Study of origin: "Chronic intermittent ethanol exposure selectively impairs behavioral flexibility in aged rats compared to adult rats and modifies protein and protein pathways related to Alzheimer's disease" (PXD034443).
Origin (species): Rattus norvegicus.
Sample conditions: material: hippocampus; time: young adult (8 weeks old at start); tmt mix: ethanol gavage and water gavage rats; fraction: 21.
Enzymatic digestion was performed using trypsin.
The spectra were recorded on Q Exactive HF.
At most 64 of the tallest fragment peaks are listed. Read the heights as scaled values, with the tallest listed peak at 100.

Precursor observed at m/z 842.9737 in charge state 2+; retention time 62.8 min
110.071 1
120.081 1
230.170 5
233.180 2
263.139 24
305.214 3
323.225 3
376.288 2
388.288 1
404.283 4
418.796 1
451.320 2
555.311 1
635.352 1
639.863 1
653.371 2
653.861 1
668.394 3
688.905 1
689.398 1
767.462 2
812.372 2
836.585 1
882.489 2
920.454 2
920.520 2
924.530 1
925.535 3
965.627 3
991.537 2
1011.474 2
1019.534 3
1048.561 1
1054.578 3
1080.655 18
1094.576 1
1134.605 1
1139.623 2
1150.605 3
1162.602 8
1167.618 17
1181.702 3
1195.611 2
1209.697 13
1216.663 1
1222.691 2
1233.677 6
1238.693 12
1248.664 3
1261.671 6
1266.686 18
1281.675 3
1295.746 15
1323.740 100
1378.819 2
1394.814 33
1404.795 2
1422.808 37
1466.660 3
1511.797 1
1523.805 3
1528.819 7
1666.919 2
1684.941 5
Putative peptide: [TMTpro]-VK[TMTpro]EDENVPF (confidence 99%)
Modifications: a TMTpro tag on the N-terminus and a TMTpro tag on K2
Formula: C64[13C]14H123N13[15N]4O23
Calculated mass: 1683.9329 Da
Error: -0.0 ppm
Explained intensity: 64%
Cleavages seen: 7 of 8
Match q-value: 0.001
Source protein: Ras-related protein Ral-A (Rala, P63322)
Organism: Rattus norvegicus
Measured neutral mass: 1683.933 Da
Residues whose order the peaks leave open: P8-F9
Annotation: 120.08 (immonium F), 263.14 (y2+), 305.21 (cleaved tag), 376.29 (a1+), 404.28 (b1+), 653.37 (b6-H2O++), 653.86 (b6-NH3++), 836.59 (b2+), 965.63 (b3+), 1080.66 (b4+), 1181.70 (a5+), 1209.70 (b5+), 1281.68 (y8+), 1295.75 (a6+), 1323.74 (b6+), 1394.81 (a7+), 1404.80 (b7-H2O+), 1422.81 (b7+), 1684.94 (precursor+)